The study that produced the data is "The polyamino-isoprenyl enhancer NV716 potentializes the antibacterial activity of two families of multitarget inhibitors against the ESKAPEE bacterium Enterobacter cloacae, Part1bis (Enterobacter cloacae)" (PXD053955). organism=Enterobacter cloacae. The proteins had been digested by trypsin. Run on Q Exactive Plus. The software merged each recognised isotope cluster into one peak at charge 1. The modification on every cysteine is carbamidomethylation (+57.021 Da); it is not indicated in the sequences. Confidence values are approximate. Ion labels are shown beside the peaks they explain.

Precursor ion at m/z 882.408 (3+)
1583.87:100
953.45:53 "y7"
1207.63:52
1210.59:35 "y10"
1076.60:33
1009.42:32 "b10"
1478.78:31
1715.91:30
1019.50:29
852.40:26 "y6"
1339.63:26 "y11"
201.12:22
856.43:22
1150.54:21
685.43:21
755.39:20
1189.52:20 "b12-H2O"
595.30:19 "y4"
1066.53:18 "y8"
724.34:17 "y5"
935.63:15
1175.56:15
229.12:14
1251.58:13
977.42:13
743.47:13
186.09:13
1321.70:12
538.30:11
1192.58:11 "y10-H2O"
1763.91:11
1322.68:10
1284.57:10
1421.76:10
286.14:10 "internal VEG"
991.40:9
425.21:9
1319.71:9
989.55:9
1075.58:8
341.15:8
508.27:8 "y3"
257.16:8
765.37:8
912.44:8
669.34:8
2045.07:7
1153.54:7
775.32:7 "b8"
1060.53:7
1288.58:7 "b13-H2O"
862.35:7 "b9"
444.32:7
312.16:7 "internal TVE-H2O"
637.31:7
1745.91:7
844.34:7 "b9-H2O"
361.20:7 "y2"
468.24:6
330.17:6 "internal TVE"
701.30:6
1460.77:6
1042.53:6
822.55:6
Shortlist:
1) APSDPSGYSFPTVEGSLTQESFWR | 0.99
Chemical formula: C119H169N29O40 | Monoisotopic mass: 2644.2082 Da | Share of listed intensity explained: 32% | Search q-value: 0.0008 | Protein's organism: Enterobacter cloacae | Measured neutral mass: 2644.202 Da | Order not shown by the fragments: A1-Y8, P11-V13, G15-S16, W23-R24